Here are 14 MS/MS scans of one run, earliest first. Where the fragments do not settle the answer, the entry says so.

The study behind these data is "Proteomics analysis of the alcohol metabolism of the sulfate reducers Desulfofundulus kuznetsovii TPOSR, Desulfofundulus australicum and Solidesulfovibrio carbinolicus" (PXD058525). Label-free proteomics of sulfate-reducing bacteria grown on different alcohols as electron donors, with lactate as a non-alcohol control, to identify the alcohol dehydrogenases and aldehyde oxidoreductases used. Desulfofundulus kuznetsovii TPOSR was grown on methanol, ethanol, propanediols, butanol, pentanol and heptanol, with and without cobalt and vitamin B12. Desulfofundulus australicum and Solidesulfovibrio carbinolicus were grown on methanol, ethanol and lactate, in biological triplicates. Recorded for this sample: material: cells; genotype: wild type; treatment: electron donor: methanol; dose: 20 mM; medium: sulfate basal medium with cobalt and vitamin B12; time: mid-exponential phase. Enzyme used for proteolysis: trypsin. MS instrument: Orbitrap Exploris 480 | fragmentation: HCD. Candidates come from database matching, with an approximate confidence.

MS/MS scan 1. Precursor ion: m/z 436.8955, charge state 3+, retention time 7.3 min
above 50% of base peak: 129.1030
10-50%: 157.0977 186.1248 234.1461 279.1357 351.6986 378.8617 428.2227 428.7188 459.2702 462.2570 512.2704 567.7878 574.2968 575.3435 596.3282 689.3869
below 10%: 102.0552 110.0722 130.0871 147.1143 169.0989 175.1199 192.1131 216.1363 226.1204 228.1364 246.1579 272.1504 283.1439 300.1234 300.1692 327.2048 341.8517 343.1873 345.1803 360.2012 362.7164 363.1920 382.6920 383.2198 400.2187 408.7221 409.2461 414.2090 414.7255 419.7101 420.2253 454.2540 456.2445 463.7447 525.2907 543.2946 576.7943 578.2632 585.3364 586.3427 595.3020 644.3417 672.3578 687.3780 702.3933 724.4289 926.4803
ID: GVEPSDKAAAHAR
How sure: 99%
PTMs: none
Share of listed intensity explained: 40%
Source protein: Class I SAM-dependent methyltransferase (C3Y92_20355, A0A4P6HRX7)
Ions assigned:
102.0552	E immonium
110.0722	H immonium
129.1030	a2
157.0977	b2
175.1199	y1
192.1131	y3(2+)
246.1579	y2
341.8517	y10(3+)
362.7164	y7(2+)
383.2198	y3
420.2253	y8(2+)
454.2540	y4
463.7447	y9(2+)
512.2704	y10(2+)
525.2907	y5
567.7878	b12(2+)
576.7943	y11(2+)
596.3282	y6
724.4289	y7
926.4803	y9
Another precursor seems to contribute: GKNIVESK, 2+, precursor 437.76. Ions: y1 147.1143, b2 186.1248, y2 234.1461, b3 300.1692, y3 363.1920, y4 462.2570, y5 575.3435, y6 689.3869

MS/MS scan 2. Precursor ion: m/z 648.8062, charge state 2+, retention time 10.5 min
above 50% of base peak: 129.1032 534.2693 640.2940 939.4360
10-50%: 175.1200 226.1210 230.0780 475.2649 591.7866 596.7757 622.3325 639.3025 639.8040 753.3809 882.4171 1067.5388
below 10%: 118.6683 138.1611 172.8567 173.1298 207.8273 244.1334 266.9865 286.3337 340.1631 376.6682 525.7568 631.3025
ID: NDKGEMFGKDR
How sure: 99%
PTMs: none
Share of listed intensity explained: 70%
Source protein: Phosphatase (C3Y92_15255, A0A4P6HMS8)
Ions assigned:
175.1200	y1
230.0780	b2
340.1631	b3-H2O
475.2649	y4
525.7568	y9-NH3(2+)
534.2693	y9(2+)
591.7866	y10(2+)
622.3325	y5
639.8040	parent-H2O(2+)
640.2940	parent-NH3(2+)
753.3809	y6
882.4171	y7
939.4360	y8
1067.5388	y9

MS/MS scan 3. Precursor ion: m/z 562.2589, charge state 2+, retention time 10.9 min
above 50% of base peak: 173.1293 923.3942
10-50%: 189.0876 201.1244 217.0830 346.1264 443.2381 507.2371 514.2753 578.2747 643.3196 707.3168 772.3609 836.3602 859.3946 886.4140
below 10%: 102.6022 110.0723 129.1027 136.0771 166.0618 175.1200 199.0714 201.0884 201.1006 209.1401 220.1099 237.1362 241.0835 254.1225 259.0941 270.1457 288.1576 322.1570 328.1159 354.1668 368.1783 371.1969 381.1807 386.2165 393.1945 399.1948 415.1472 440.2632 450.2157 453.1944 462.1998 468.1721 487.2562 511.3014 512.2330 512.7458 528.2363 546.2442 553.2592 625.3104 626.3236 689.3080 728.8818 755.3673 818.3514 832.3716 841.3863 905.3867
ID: SLSEEAGGAM[+15.9949]R
How sure: 99%
PTMs: oxidation on M10
Share of listed intensity explained: 85%
Source protein: Universal stress protein (C3Y92_05335, A0A4P6HIP6)
Ions assigned:
173.1293	a2
175.1200	y1
189.0876	int SE-CO
199.0714	int SE-H2O
201.0884	int EA
201.1244	b2
217.0830	int SE
241.0835	int EE-H2O
254.1225	y5(2+)
259.0941	int EE
270.1457	b3-H2O
288.1576	b3
322.1570	y2
328.1159	int SEE-H2O
346.1264	int SEE
354.1668	y7(2+)
386.2165	y4-CH4SO
393.1945	y3
443.2381	y5-CH4SO
450.2157	y4
453.1944	y9-H2O(2+)
462.1998	y9(2+)
507.2371	y5
514.2753	y6-CH4SO
528.2363	b5-H2O
546.2442	b5
553.2592	parent-H2O(2+)
578.2747	y6
643.3196	y7-CH4SO
689.3080	y7-H2O
707.3168	y7
772.3609	y8-CH4SO
818.3514	y8-H2O
836.3602	y8
859.3946	y9-CH4SO
905.3867	y9-H2O
923.3942	y9
Another precursor seems to contribute: VHMEDAPPAR, 2+, precursor 561.78. Ions: b2 237.1362, b3 368.1783, y4 440.2632, y5 511.3014, y7 755.3673, y8 886.4140

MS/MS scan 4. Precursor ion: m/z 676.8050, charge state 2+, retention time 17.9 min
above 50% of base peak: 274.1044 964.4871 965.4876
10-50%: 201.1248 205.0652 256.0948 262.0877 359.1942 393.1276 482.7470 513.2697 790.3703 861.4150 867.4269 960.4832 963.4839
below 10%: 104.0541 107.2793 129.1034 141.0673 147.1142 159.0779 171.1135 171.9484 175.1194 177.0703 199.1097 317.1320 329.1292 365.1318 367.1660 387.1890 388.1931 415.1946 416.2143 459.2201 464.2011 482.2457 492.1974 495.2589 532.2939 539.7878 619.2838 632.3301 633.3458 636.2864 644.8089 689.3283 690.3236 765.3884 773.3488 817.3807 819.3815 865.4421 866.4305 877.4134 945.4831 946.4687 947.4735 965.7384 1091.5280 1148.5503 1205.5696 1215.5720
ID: M[+15.9949]GGMVANYPGPDK
How sure: 99%
PTMs: oxidation on M1
Share of listed intensity explained: 38%
Source protein: DUF3551 domain-containing protein (C3Y92_16295, A0A4P6HN83)
Ions assigned:
104.0541	M immonium
129.1034	y1-H2O
141.0673	b2-CH4SO
147.1142	y1
177.0703	a2
205.0652	b2
262.0877	b3
329.1292	b4-CH4SO
359.1942	y3
365.1318	a4
367.1660	int PGPD
393.1276	b4
416.2143	y4
464.2011	a5
492.1974	b5
495.2589	y5-H2O
513.2697	y5
644.8089	parent-CH4SO(2+)
773.3488	y7-NH3
790.3703	y7
861.4150	y8
960.4832	y9
1091.5280	y10
1148.5503	y11
1205.5696	y12

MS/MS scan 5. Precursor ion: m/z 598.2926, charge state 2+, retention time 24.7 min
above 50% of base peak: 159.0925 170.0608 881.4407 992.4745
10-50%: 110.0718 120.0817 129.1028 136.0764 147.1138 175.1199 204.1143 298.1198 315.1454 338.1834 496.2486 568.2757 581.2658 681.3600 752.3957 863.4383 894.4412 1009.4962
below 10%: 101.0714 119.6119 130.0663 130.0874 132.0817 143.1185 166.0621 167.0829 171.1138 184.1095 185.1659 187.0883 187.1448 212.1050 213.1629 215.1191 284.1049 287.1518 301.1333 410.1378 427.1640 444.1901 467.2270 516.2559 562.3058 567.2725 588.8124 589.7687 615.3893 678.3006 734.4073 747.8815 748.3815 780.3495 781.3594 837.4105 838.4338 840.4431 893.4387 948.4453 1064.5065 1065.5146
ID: WQEAITEYR
How sure: 99%
PTMs: none
Share of listed intensity explained: 54%
Source protein: Response regulatory domain-containing protein (C3Y92_11770, A0A4P6HL47)
Ions assigned:
101.0714	Q immonium
136.0764	Y immonium
159.0925	W immonium
175.1199	y1
287.1518	a2
298.1198	b2-NH3
315.1454	b2
338.1834	y2
427.1640	b3-NH3
444.1901	b3
467.2270	y3
496.2486	y8-H2O(2+)
568.2757	y4
681.3600	y5
752.3957	y6
881.4407	y7
992.4745	y8-NH3
1009.4962	y8

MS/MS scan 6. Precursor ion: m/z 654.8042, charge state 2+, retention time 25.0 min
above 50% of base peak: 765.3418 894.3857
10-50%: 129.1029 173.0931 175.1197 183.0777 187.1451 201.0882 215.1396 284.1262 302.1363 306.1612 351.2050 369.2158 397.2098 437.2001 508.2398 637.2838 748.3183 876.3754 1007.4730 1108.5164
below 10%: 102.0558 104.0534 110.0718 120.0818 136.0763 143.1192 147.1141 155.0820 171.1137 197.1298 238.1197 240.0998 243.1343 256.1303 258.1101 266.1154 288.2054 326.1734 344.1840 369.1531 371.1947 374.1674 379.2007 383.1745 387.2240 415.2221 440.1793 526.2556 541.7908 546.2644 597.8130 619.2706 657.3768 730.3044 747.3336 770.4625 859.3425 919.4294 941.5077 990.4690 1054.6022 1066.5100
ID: EATLEQEAMMR
How sure: 99%
PTMs: none
Share of listed intensity explained: 81%
Source protein: Lon protease (lon, A0A4P6HPL7)
Ions assigned:
102.0558	a1
104.0534	M immonium
173.0931	a2
175.1197	y1
183.0777	b2-H2O
187.1451	int TL-CO
197.1298	int TL-H2O
201.0882	b2
215.1396	int TL
240.0998	int EQ-H2O
243.1343	int LE
258.1101	int EQ
284.1262	b3-H2O
302.1363	b3
306.1612	y2
326.1734	int TLE-H2O
344.1840	int TLE
371.1947	int LEQ
374.1674	y6-H2O(2+)
383.1745	y6(2+)
387.2240	a4
397.2098	b4-H2O
415.2221	b4
437.2001	y3
508.2398	y4
526.2556	b5-H2O
619.2706	y5-H2O
637.2838	y5
747.3336	y6-H2O
748.3183	y6-NH3
765.3418	y6
876.3754	y7-H2O
894.3857	y7
1007.4730	y8
1108.5164	y9

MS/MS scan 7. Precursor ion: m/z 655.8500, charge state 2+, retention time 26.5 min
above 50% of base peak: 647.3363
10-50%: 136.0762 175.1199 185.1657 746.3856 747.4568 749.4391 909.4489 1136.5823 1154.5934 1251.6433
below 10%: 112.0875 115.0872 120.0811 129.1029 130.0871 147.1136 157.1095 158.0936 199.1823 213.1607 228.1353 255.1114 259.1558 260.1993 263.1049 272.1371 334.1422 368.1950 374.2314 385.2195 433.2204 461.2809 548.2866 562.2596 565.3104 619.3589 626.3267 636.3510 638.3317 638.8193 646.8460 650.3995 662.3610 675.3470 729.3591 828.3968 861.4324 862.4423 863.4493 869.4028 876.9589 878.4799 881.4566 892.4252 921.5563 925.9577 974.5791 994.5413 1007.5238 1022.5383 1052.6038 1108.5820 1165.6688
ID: RFEELAYLNR
How sure: 99%
PTMs: none
Share of listed intensity explained: 62%
Source protein: DNA gyrase subunit B (gyrB, A0A4V0YQB4)
Ions assigned:
112.0875	R-NH3 immonium
120.0811	F immonium
136.0762	Y immonium
157.1095	y1-H2O
158.0936	y1-NH3
175.1199	y1
228.1353	int LN
272.1371	y2-NH3
385.2195	y3-NH3
433.2204	b3
461.2809	int LAYL
548.2866	y4-NH3
562.2596	b4
565.3104	y4
636.3510	y5
646.8460	parent-H2O(2+)
647.3363	parent-NH3(2+)
675.3470	b5
729.3591	b6-NH3
746.3856	b6
749.4391	y6
878.4799	y7
881.4566	a7
892.4252	b7-NH3
909.4489	b7
994.5413	a8
1007.5238	y8
1022.5383	b8
1108.5820	a9
1136.5823	b9
1154.5934	y9

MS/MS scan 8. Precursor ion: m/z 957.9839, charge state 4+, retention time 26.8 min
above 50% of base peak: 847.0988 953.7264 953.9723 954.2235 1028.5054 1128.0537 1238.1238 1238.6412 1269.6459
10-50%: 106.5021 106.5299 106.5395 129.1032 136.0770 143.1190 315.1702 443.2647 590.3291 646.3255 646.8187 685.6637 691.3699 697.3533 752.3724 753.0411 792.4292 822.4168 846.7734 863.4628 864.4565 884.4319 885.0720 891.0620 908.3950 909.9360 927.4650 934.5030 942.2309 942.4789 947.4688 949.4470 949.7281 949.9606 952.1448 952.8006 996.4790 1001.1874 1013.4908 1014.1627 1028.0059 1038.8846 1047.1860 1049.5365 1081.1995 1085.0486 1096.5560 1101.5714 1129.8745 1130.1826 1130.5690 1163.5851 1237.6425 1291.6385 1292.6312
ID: KSQVFTTAADNQPSVSIHVLQGERPM[+15.9949]ANDNMTLGR
How sure: 80%
Lower-ranked matches: KSQVFTTAADNQPSVSIHVLQGERPMANDNM[+15.9949]TLGR 5%
The doubt is over which residue is modified.
Source protein: Chaperone protein DnaK (dnaK, A0A4P6HJ80)
Ions assigned (top candidate):
315.1702	int SQV
443.2647	b4
590.3291	b5
646.3255	b12(2+)
685.6637	y18(3+)
691.3699	b6
752.3724	y20(3+)
792.4292	b7
822.4168	b16-H2O(2+)
846.7734	y23(3+)
863.4628	b8
909.9360	y16(2+)
927.4650	y25(3+)
934.5030	b9
947.4688	b18-H2O(2+)
953.7264	parent-NH3(4+)
953.9723	parent-NH3(4+) 13C
954.2235	parent-NH3(4+) 13C2
1028.0059	y18(2+)
1028.5054	y18(2+) 13C
1049.5365	b10
1128.0537	y20(2+)
1163.5851	b11
1237.6425	y23-CH4SO(2+)
1269.6459	y23(2+)
1291.6385	b12
1292.6312	b12 13C

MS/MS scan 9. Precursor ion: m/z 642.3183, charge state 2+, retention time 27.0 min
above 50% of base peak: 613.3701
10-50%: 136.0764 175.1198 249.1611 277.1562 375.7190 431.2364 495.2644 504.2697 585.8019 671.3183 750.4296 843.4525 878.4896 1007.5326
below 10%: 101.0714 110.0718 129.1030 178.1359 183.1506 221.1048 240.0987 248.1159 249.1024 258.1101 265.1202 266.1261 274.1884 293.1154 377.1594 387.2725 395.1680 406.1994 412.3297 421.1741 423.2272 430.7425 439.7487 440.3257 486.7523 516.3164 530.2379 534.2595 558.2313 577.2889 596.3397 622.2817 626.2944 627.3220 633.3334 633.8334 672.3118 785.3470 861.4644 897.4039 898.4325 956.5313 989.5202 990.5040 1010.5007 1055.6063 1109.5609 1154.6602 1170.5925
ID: LGSQIYAMGGMR
How sure: 90%
PTMs: none
Share of listed intensity explained: 7%
Source protein: Ubiquinol oxidase polypeptide II (cyoA, A0A4P6HNU3)
Ions assigned:
101.0714	Q immonium
136.0764	Y immonium
175.1198	y1
622.2817	y6
785.3470	y7
898.4325	y8
Another precursor seems to contribute: KVVIPVAGWGTR, 2+, precursor 641.89. Ions: b4 440.3257, y8 843.4525, y9 956.5313, y10 1055.6063, y11 1154.6602

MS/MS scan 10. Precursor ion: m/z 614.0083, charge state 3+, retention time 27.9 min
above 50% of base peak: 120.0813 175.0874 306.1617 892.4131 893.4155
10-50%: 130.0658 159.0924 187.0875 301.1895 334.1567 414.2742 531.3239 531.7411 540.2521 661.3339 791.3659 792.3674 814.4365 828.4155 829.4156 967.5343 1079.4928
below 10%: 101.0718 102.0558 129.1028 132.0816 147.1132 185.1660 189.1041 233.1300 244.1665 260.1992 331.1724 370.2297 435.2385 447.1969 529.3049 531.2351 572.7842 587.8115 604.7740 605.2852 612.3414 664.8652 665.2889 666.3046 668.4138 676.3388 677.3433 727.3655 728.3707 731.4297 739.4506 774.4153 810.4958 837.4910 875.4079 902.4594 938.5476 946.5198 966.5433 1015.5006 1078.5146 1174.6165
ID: RLVGLEAAQQLPEPYR
How sure: 90%
PTMs: none
Share of listed intensity explained: 8%
Source protein: indole-3-glycerol-phosphate synthase (C3Y92_17765, A0A4V0YR91)
Ions assigned:
101.0718	Q immonium
102.0558	E immonium
331.1724	y5(2+)
370.2297	b7(2+)
435.2385	y3
661.3339	y5
668.4138	b6
739.4506	b7
774.4153	y6
810.4958	b8
938.5476	b9
Another precursor seems to contribute: FWTDM[+15.9949]DLGPK, 2+, precursor 613.28. Ions: y1 147.1132, y2 244.1665, y3 301.1895, b2 334.1567, y4 414.2742, y5 529.3049, y6 676.3388, y7 791.3659, y8 892.4131

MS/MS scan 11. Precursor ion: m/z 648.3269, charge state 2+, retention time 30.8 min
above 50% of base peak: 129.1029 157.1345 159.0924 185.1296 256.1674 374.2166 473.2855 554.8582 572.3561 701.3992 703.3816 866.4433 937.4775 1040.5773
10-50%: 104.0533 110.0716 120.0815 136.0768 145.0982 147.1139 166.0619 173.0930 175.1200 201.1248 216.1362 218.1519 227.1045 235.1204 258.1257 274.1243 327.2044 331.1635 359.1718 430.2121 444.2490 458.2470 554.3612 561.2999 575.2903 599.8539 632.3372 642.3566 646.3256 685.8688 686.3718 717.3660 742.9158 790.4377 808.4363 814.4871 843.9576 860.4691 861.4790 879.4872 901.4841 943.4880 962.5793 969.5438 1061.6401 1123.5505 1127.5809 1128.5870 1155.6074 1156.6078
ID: TAWAYAALDASR
How sure: 99%
PTMs: none
Share of listed intensity explained: 25%
Source protein: 4-diphosphocytidyl-2-C-methyl-D-erythritol kinase (ispE, A0A4P6HIM9)
Ions assigned:
136.0768	Y immonium
145.0982	a2
159.0924	W immonium
173.0930	b2
175.1200	y1
256.1674	int AAL
359.1718	b3
430.2121	b4
561.2999	y5
632.3372	y6
703.3816	y7
866.4433	y8
937.4775	y9
1123.5505	y10

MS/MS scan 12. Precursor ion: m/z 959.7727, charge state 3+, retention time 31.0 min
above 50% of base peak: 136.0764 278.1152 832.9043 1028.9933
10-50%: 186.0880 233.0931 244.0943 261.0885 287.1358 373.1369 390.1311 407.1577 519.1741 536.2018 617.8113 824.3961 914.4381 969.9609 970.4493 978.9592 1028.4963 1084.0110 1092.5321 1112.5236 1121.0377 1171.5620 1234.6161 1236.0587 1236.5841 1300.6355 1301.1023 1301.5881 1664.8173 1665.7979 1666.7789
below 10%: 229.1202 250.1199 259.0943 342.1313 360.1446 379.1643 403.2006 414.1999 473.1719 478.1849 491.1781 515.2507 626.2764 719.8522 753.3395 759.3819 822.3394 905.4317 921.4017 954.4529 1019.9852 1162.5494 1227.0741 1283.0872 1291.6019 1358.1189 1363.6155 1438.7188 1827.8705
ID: YNEETGQVEYPEGFPLRDKFNTDE
How sure: 99%
PTMs: none
Share of listed intensity explained: 80%
Source protein: 3-octaprenyl-4-hydroxybenzoate carboxy-lyase (C3Y92_05150, A0A4P6HHQ7)
Ions assigned:
136.0764	Y immonium
186.0880	int GQ
229.1202	int VE
244.0943	int NE
250.1199	a2
259.0943	int EE
261.0885	b2-NH3
278.1152	b2
287.1358	int TGQ
342.1313	int EET-H2O
360.1446	int EET
373.1369	int NEE
379.1643	a3
390.1311	b3-NH3
407.1577	b3
414.1999	int GQVE
478.1849	y4
519.1741	b4-NH3
536.2018	b4
617.8113	y10(2+)
719.8522	y12(2+)
753.3395	y6
822.3394	b7
824.3961	y14-NH3(2+)
832.9043	y14(2+)
905.4317	y15-H2O(2+)
914.4381	y15(2+)
921.4017	b8
969.9609	y16-H2O(2+)
970.4493	y16-NH3(2+)
978.9592	y16(2+)
1019.9852	y17-NH3(2+)
1028.4963	y17(2+)
1028.9933	y17(2+) 13C
1084.0110	y18-NH3(2+)
1092.5321	y18(2+)
1112.5236	y19-NH3(2+)
1121.0377	y19(2+)
1162.5494	y20-H2O(2+)
1171.5620	y20(2+)
1227.0741	y21-H2O(2+)
1234.6161	y10
1291.6019	y22-H2O(2+)
1438.7188	y12
1664.8173	y14
1827.8705	y15

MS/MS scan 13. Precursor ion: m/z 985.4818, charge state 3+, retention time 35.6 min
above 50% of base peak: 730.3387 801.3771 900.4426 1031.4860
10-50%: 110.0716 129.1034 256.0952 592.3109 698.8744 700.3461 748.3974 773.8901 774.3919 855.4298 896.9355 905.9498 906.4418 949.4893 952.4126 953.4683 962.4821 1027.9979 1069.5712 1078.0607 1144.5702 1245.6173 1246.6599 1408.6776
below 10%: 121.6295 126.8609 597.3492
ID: IGKDGREELANTDFYTLMVAPEEAER
How sure: 90%
PTMs: none
Share of listed intensity explained: 75%
Source protein: Flp pilus assembly protein CpaB (cpaB, A0A4P6HNB0)
Ions assigned:
592.3109	b11(2+)
700.3461	b13(2+)
730.3387	y6
773.8901	b14(2+)
774.3919	b14(2+) 13C
801.3771	y7
896.9355	b16-H2O(2+)
900.4426	y8
953.4683	b17-H2O(2+)
962.4821	b17(2+)
1027.9979	b18(2+)
1031.4860	y9
1069.5712	b10
1144.5702	y10
1245.6173	y11
1408.6776	y12

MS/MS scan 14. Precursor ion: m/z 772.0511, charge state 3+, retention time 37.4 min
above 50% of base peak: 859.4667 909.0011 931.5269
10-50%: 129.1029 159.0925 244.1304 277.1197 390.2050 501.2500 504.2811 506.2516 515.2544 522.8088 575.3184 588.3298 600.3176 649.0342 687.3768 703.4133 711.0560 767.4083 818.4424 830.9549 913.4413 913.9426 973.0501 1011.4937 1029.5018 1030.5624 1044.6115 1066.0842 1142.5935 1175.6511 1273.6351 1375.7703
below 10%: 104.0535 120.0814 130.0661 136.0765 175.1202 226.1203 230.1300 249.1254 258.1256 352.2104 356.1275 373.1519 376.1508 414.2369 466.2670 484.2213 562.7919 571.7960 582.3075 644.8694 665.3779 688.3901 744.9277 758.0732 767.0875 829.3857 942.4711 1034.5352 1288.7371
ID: FELVPYDSTDLSMEDVKIGR
How sure: 90%
PTMs: none
Share of listed intensity explained: 12%
Source protein: Amino acid ABC transporter substrate-binding protein (C3Y92_06655, A0A4P6HIF3)
Ions assigned:
104.0535	M immonium
120.0814	F immonium
136.0765	Y immonium
175.1202	y1
249.1254	a2
277.1197	b2
390.2050	b3
913.4413	y16(2+)
913.9426	y16(2+) 13C
1034.5352	y9